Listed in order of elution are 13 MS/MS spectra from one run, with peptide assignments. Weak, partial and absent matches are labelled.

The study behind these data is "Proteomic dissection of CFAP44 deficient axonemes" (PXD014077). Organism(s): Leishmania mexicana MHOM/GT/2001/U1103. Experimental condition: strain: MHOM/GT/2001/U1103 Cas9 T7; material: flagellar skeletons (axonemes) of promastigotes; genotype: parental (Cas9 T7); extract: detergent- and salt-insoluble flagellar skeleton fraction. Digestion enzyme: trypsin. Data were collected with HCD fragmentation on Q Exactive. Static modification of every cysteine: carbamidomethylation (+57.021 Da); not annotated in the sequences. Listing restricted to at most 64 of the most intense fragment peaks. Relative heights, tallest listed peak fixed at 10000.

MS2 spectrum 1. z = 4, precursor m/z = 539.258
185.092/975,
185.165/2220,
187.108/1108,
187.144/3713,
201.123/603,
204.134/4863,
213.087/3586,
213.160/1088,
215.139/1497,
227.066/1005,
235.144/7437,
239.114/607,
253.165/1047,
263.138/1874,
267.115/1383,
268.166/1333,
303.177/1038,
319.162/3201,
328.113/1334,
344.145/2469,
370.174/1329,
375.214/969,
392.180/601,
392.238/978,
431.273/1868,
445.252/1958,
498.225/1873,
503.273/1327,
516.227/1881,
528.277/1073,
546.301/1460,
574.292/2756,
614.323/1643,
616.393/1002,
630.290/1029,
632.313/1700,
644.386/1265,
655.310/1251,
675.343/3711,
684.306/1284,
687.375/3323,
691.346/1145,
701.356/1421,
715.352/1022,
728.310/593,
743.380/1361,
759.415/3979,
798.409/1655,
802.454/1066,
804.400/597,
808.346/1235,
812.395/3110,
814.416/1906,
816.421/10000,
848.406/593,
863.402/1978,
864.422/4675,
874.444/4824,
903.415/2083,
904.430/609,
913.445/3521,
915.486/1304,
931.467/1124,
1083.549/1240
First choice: ATLDDPDVQN[+0.9840]GITHEDRQK isolated at M+1
Confidence: 80%
Alternatives: ATLDDPDVQ[+0.9840]NGITHEDRQK isolated at M+1, probability 5%
Source protein: Heat shock 70 kDa protein (LMXM_26_1240, E9AYA3)
Labelled peaks, assuming the first:
675.343	y5+
913.445	y7+
812.395	y6+
516.227	b5+
498.225	b5-H2O+
431.273	y3+
546.301	y4+
268.166	b3-H2O+
655.310	y11-NH3++
1083.549	y9+
728.310	b7+

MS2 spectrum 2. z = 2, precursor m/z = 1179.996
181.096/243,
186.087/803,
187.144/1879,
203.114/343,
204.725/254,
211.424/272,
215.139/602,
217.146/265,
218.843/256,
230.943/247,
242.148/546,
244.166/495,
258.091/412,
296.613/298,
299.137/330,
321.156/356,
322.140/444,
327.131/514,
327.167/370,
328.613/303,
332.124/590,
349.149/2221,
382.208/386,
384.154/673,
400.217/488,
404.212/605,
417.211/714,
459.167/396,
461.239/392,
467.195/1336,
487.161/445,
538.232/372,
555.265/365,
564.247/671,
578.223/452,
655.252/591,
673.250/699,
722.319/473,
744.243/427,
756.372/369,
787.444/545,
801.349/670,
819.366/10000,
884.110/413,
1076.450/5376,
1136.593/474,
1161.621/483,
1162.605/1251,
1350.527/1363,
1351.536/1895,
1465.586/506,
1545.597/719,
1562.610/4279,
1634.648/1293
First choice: TLQGYYAPN[+0.9840]GGCPCPGTCGAEK
Confidence: 90%
Alternatives: none found
Modified residues: deamidation on N9
Source protein: Uncharacterized protein (LMXM_30_1680, E9B1W8)
Labelled peaks:
819.366	y8+
1076.450	y10+
1562.610	y15+
349.149	int. QGY
1351.536	y13+ isotope
187.144	a2+
1350.527	y13+
186.087	int. QG
1545.597	y15-NH3+
384.154	int. GYY
564.247	y5+
801.349	y8-H2O+
404.212	y4+
215.139	b2+
242.148	int. LQ
327.131	int. YY
400.217	b4+
722.319	y7+
487.161	int. PN[+0.9840]GGC
258.091	int. CP
382.208	b4-H2O+
299.137	int. YY-CO

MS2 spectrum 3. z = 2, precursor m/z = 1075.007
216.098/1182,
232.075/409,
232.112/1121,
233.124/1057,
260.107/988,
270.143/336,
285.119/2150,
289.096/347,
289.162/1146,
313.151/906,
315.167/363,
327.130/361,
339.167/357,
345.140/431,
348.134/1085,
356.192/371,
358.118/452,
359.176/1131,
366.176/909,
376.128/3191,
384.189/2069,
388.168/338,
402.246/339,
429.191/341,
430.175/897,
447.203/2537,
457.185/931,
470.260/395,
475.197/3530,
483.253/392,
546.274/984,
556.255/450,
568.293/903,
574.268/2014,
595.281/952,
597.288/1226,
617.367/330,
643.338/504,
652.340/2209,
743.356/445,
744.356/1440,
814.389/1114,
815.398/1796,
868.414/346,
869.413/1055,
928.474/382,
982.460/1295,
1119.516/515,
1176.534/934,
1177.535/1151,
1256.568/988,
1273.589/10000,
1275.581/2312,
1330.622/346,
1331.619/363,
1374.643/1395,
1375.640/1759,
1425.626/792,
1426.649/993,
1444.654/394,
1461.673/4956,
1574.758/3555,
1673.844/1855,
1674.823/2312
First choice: SGACVVLSTPGHNSESYLGGR isolated at M+1
Confidence: 99%
Alternatives: none found
Modified residues: only the fixed ones
Labelled peaks:
1273.589	y12+
1461.673	y14+
1574.758	y15+
475.197	b5+
376.128	b4+
447.203	a5+
652.340	y6+
574.268	b6+
1375.640	y13+ isotope
1374.643	y13+
982.460	y9+
216.098	b3+
1177.535	y11+ isotope
289.162	y3+
359.176	int. CVV
232.112	int. CV-CO
348.134	a4+
869.413	y8+ isotope
260.107	int. CV
1256.568	y12-NH3+
546.274	a6+
1176.534	y11+
457.185	b5-H2O+
1119.516	y10+
358.118	b4-H2O+
556.255	b6-H2O+
232.075	int. AC
1444.654	y14-NH3+
289.096	int. GAC
868.414	y8+
402.246	y4+
388.168	int. GACV

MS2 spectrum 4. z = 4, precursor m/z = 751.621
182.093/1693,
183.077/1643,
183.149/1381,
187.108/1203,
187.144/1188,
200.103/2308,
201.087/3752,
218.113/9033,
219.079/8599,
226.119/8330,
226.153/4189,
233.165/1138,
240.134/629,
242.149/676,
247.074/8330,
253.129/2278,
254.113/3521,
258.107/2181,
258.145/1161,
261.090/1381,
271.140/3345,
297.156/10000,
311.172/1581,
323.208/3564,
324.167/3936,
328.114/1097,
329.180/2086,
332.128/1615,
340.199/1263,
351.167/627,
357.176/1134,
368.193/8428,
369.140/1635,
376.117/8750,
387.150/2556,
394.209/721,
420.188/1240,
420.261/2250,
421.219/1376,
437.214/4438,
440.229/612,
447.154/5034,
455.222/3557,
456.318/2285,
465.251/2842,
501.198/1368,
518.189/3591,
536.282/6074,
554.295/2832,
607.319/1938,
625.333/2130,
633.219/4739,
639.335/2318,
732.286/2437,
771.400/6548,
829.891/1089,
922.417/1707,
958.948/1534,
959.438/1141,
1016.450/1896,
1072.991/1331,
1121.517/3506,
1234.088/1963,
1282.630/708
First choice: QAAAPPPKPLDEEAEMQRQFEAQHQR isolated at M+1
Confidence: 90%
Alternatives: none found
Modified residues: none
Source protein: Uncharacterized protein (LMXM_04_0050, E9AJY9)
Labelled peaks:
536.282	b6+
324.167	b4-H2O+
323.208	int. PPK
254.113	b3-NH3+
1121.517	y18++
271.140	b3+
639.335	y5+
200.103	b2+
253.129	b3-H2O+
420.261	int. PPPK
1234.088	y20++
1016.450	y16++
182.093	b2-H2O+
183.077	b2-NH3+
332.128	int. AEM
311.172	int. AAAP
958.948	y15++
421.219	b5-H2O+
1072.991	y17++
829.891	y13++
1282.630	y21++
240.134	int. AAP
440.229	y3+

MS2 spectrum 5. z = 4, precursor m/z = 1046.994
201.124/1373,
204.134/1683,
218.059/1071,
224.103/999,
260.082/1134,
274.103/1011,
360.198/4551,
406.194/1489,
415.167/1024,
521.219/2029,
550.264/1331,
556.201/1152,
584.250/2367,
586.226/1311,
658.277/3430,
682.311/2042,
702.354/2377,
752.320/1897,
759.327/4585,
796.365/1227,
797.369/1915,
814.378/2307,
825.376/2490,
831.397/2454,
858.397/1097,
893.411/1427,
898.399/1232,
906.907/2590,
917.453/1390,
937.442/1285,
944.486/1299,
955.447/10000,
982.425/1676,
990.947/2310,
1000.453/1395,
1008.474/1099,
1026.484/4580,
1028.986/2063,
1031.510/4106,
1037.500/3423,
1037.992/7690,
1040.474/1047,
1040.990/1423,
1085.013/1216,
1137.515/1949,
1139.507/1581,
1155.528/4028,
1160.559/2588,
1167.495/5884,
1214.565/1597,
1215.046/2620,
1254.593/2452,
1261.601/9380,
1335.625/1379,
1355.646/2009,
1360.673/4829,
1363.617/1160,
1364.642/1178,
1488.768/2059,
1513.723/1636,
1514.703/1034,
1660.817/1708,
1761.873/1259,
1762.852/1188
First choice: GCNLEHRDGQPVTQGYVSVASGDLEGTTVEAPVTHDSDGK isolated at M+2
Confidence: 99%
Alternatives: none found
Modified residues: only the fixed ones
Source protein: C2 domain-containing protein (LMXM_14_1440, E9APZ2)
Labelled peaks:
955.447	y9+
1167.495	b10+
759.327	y7+
1026.484	y10+
1155.528	y11+
658.277	y6+
906.907	b16++
825.376	b15++
1254.593	y12+
584.250	b10++
990.947	b18-H2O++
682.311	b12++
521.219	y5+
1355.646	y13+
1137.515	y11-H2O+
204.134	y2+
982.425	b8+
1513.723	y15+
1214.565	b23++
1139.507	a10+
406.194	y4+
1040.990	b19-NH3++
1335.625	b25++
201.124	int. VT
550.264	int. PVTHD
937.442	y9-H2O+
898.399	b16-NH3++
1085.013	b20++
1363.617	b12+
1008.474	y10-H2O+
858.397	y8+
218.059	b2+
1040.474	b19-H2O++
1514.703	b29++

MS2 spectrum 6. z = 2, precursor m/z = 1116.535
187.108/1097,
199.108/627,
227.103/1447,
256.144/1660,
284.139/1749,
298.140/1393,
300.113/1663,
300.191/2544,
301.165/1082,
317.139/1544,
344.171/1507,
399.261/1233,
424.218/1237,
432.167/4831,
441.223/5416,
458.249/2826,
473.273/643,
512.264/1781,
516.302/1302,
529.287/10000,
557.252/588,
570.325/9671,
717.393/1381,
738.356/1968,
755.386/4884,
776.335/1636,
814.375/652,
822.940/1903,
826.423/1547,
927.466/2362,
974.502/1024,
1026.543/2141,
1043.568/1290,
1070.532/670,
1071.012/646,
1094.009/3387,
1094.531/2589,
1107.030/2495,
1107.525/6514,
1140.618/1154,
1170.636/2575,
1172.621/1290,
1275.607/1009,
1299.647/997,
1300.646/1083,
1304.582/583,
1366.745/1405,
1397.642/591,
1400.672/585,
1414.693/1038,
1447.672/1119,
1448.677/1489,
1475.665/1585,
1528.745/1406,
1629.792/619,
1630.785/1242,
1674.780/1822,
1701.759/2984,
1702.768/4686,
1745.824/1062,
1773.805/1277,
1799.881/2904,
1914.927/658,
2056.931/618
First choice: CRDGLTNN[+0.9840]CIVTAPEAPWR isolated at M+1
Confidence: 75%
Alternatives: CRDGLTN[+0.9840]NCIVTAPEAPWR isolated at M+1, probability 10%
Source protein: Flagellum targeting protein kharon1 (LMXM_36_5850, E9AU20)
Labelled peaks, assuming the first:
529.287	y4+
570.325	y10++
1107.525	parent-NH3++
441.223	y3-NH3+
755.386	y6+
432.167	b3+
1702.768	b15+
1799.881	y16+
458.249	y3+
1107.030	parent-H2O++
927.466	y8+
1026.543	y9+
738.356	y6-NH3+
512.264	y4-NH3+
284.139	int. PW
300.113	b2-NH3+
256.144	int. PW-CO
826.423	y7+
317.139	b2+
344.171	y2-NH3+
227.103	int. PE
1528.745	y13+
298.140	int. APE
1773.805	b16+
1630.785	y14+ isotope
1300.646	y11+ isotope
1414.693	y12+
1299.647	y11+
1914.927	y17+
199.108	int. PE-CO
1629.792	y14+
2056.931	b18+
1397.642	y12-NH3+
1304.582	b11+

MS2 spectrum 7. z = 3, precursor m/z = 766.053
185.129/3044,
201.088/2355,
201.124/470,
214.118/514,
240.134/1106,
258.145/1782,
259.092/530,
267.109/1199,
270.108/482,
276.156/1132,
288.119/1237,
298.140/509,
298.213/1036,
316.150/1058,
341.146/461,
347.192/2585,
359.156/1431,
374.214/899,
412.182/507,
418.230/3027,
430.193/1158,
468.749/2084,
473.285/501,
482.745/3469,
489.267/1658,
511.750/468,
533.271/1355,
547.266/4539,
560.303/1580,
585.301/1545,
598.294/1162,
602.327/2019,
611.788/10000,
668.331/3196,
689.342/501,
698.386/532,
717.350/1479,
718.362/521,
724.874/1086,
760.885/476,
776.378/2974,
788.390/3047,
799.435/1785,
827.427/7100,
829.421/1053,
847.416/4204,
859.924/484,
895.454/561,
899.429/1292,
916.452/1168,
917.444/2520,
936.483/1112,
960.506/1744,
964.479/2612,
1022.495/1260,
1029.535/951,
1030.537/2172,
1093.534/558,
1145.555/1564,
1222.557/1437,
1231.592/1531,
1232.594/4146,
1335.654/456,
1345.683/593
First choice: AELDRLEHEELLASEAAAAEK isolated at M+1
Confidence: 99%
Alternatives: none found
Modified residues: none
Source protein: Uncharacterized protein (LMXM_31_3150, E9B398)
Labelled peaks:
611.788	b10++
827.427	b7+
547.266	b9++
847.416	y9+
482.745	b8++
668.331	b11++
185.129	int. LA
418.230	y4+
776.378	y8+
964.479	b8+
347.192	y3+
201.088	b2+
799.435	a7+
258.145	y2-H2O+
960.506	y10+
489.267	y5+
560.303	y6+
585.301	b5+
1222.557	b10+
359.156	int. ASEA
288.119	int. ASE
267.109	int. EH
276.156	y2+
724.874	b12++
298.213	int. LLA
1093.534	b9+
698.386	b6+
259.092	int. EE
214.118	int. AAA
689.342	y7+
859.924	b15-NH3++
270.108	int. ASE-H2O
1335.654	b11+

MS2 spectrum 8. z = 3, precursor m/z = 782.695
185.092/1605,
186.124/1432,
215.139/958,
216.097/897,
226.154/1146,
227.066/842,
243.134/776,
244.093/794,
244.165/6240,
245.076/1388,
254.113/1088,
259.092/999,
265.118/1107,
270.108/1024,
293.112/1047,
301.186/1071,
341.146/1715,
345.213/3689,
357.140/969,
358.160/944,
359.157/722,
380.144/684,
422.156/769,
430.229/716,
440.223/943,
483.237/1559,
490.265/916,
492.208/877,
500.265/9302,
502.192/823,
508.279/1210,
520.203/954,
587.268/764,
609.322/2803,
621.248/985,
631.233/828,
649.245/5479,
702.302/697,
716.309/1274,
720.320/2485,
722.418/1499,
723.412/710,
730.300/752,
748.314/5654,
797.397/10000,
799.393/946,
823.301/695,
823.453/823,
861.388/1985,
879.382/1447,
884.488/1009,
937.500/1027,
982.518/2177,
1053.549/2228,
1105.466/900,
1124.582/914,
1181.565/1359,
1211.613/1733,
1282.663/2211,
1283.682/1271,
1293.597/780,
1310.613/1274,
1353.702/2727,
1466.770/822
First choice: SSPN[+0.9840]GSYEVIEDENTLTYTPK isolated at M+1
Confidence: 90%
Alternatives: none found
Modified residues: deamidation on N4
Source protein: Uncharacterized protein (LMXM_31_3010, E9B384)
Labelled peaks:
244.165	y2+
649.245	int. PN[+0.9840]GSYE
345.213	y3+
609.322	y5+
722.418	y6+
1181.565	y10+
1310.613	y11+
508.279	y4+
226.154	y2-H2O+
254.113	b3-H2O+
937.500	y8+
270.108	int. PN[+0.9840]G
357.140	int. SPN[+0.9840]G
520.203	int. PN[+0.9840]GSY
358.160	int. IED
490.265	y4-H2O+
823.453	y7+
1293.597	y11-NH3+
430.229	int. NTLT
823.301	b8+
380.144	int. SYE

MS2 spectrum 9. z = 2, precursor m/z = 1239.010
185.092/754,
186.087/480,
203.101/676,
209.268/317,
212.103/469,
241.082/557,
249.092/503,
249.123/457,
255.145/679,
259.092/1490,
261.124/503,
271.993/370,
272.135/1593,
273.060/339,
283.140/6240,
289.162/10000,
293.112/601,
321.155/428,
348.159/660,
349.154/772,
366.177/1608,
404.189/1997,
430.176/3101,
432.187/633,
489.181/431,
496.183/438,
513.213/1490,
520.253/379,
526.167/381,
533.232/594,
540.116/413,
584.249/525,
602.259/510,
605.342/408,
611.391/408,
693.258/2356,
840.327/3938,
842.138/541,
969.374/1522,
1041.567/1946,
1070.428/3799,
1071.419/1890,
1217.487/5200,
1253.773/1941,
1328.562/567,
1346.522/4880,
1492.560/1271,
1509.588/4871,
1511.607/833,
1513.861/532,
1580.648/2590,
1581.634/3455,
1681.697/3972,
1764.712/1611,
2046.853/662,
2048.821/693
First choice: TTYPGQM[+15.9949]TAYEFTEFCEDNR isolated at M+1
Confidence: 98%
Alternatives: none found
Modified residues: oxidation on M7
Source protein: I/6 autoantigen-like protein (LMXM_22_1460, E9AVX8)
Labelled peaks:
289.162	y2+
283.140	int. PGQ
1217.487	y9+
1346.522	y10+
1509.588	y11+
1681.697	y13+
840.327	y6+
1070.428	y8+
430.176	int. PGQM[+15.9949]
1580.648	y12+
693.258	y5+
404.189	y3+
1764.712	y14-CH4SO+
272.135	y2-NH3+
969.374	y7+
1492.560	y11-NH3+
185.092	b2-H2O+
203.101	b2+
2046.853	y17-CH4SO+
348.159	b3-H2O+
293.112	int. YE
533.232	y4+
602.259	int. PGQM[+15.9949]TA
249.092	int. M[+15.9949]T
261.124	int. YP
186.087	int. GQ
249.123	int. FT

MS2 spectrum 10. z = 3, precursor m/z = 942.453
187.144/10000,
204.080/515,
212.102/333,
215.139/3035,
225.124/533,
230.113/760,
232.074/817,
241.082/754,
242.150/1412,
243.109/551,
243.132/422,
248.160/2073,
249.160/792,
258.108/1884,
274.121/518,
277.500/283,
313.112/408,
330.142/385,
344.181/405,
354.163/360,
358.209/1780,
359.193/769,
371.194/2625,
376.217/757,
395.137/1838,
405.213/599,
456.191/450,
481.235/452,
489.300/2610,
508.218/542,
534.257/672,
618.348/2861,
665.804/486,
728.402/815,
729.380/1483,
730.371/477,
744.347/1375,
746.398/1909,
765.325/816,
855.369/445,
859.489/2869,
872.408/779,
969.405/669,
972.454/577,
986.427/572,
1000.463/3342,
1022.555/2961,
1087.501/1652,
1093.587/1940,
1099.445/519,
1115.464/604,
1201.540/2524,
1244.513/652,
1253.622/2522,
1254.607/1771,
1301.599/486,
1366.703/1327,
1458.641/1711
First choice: TLEEDRQQSNQELCAYIQELQTK isolated at M+1
Confidence: 99%
Alternatives: none found
Modified residues: only the fixed ones
Source protein: Uncharacterized protein (LMXM_32_2440, E9B483)
Labelled peaks:
187.144	a2+
1000.463	b8+
215.139	b2+
1022.555	y8+
859.489	y7+
618.348	y5+
371.194	int. QEL
489.300	y4+
1201.540	b10+
1253.622	y10+
248.160	y2+
1093.587	y9+
746.398	y6+
258.108	int. QE
395.137	int. CAY
358.209	y3-H2O+
1458.641	b12+
1087.501	b9+
729.380	y6-NH3+
242.150	int. IQ
744.347	b6+
1366.703	y11+
232.074	int. CA
728.402	y6-H2O+
872.408	b7+
359.193	y3-NH3+
230.113	int. QT
376.217	y3+
534.257	int. YIQE
405.213	int. YIQ
243.109	int. NQ
225.124	int. LE-H2O
274.121	int. LC
204.080	int. CA-CO
243.132	int. LE
344.181	b3+
330.142	int. QSN
212.102	int. QT-H2O

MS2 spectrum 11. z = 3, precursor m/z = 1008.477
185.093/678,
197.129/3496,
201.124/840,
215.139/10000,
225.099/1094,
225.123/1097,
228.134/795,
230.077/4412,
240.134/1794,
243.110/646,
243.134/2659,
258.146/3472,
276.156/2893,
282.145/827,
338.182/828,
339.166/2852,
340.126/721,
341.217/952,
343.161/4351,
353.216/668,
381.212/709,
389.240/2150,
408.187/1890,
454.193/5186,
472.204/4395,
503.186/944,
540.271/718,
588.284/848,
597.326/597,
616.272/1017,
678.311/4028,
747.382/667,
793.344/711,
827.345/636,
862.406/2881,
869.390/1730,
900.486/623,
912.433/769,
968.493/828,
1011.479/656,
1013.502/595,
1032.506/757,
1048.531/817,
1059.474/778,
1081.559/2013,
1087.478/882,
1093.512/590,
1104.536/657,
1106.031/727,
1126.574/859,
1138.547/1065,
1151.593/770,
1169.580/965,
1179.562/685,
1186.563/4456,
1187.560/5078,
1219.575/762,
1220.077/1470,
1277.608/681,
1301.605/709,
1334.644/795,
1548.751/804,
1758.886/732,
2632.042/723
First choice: EINDLYDSHIVANLRM[+15.9949]DTIDCEIEK isolated at M+1
Confidence: 90%
Alternatives: none found
Modified residues: oxidation on M16
Source protein: Uncharacterized protein (LMXM_27_1220, E9AZ25)
Labelled peaks:
215.139	a2+
454.193	b4-H2O+
230.077	int. ND
472.204	b4+
343.161	int. IND
678.311	y5+
258.146	y2-H2O+
276.156	y2+
862.406	y14++
339.166	b3-H2O+
243.134	b2+
389.240	y3+
1220.077	y20++ isotope
225.123	b2-H2O+
225.099	int. SH
503.186	int. YDSH
1087.478	b9+
338.182	int. SHI
968.493	y16++
228.134	int. IN
1059.474	a9+
1219.575	y20++
340.126	int. DSH
793.344	y6+

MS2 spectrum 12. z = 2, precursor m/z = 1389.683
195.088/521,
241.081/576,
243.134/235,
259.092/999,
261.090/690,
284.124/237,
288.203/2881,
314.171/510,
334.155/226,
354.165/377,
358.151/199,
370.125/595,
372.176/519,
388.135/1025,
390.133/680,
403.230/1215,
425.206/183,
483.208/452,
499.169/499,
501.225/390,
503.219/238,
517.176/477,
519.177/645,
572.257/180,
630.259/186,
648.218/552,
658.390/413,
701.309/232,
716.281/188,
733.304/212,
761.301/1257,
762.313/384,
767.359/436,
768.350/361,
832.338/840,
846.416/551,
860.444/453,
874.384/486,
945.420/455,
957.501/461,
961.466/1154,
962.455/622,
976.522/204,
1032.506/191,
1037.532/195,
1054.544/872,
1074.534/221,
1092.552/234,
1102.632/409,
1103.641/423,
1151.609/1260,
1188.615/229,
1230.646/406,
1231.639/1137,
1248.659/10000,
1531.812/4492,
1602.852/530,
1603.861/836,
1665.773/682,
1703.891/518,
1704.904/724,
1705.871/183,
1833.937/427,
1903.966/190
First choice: IMEEEELAETAPSVPPPPQTIDDLR isolated at M+1
Confidence: 99%
Alternatives: none found
Modified residues: none
Source protein: C2 domain-containing protein (LMXM_14_1440, E9APZ2)
Labelled peaks:
1248.659	y11+
1531.812	y14+
288.203	y2+
1151.609	y10+
761.301	b6+
403.230	y3+
1231.639	y11-NH3+
388.135	int. EEE
259.092	int. EE
1054.544	y9+
1603.861	y15+ isotope
1704.904	y16+ isotope
261.090	int. ME
390.133	int. MEE
519.177	int. MEEE
370.125	int. EEE-H2O
241.081	int. EE-H2O
1602.852	y15+
372.176	int. EEL
1703.891	y16+
314.171	int. ELA
874.384	b7+
517.176	int. EEEE
957.501	y8+
945.420	b8+
860.444	y7+
1230.646	y11-H2O+
501.225	y4-NH3+
354.165	int. EEL-H2O
503.219	b4+
243.134	int. EL
733.304	a6+
1037.532	y9-NH3+
1903.966	y18+

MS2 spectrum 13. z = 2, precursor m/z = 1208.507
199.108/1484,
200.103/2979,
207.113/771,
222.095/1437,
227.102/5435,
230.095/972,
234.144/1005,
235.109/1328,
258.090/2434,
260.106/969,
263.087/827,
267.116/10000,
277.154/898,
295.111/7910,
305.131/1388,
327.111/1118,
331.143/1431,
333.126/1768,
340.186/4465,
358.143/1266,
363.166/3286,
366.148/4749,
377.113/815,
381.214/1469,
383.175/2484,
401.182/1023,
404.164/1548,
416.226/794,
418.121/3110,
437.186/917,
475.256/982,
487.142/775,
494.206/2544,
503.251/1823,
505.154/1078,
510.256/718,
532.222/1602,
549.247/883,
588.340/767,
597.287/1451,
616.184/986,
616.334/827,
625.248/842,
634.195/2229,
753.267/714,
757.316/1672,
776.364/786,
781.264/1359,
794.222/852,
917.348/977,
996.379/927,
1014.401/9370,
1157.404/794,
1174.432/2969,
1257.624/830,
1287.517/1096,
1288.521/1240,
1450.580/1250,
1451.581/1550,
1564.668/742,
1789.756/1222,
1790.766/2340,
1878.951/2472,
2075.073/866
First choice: MYAQMPEIYLCPCCSEFSK isolated at M+2
Confidence: 99%
Alternatives: none found
Modified residues: only the fixed ones
Source protein: C2 domain-containing protein (LMXM_14_1440, E9APZ2)
Labelled peaks:
267.116	a2+
1014.401	y8+
295.111	b2+
227.102	int. PE
366.148	b3+
340.186	int. PEI
363.166	int. YAQ
418.121	int. CPC
200.103	int. AQ
1174.432	y9+
494.206	b4+
258.090	int. CP
1790.766	y14+ isotope
634.195	int. PCCSE
503.251	int. PEIY
757.316	y6+
1451.581	y11+ isotope
199.108	int. PE-CO
381.214	y3+
597.287	y5+
331.143	int. AQM
781.264	int. PCCSEF
235.109	int. YA
358.143	int. MPE
1450.580	y11+
1288.521	y10+ isotope
1789.756	y14+
1287.517	y10+
505.154	int. PCCS
234.144	y2+
917.348	y7+
230.095	int. CP-CO
260.106	int. QM
437.186	int. YLC
277.154	int. IY
625.248	b5+
616.334	int. PEIYL
377.113	int. CSE
1157.404	y9-NH3+
776.364	int. PEIYLC
207.113	int. YA-CO
510.256	y4+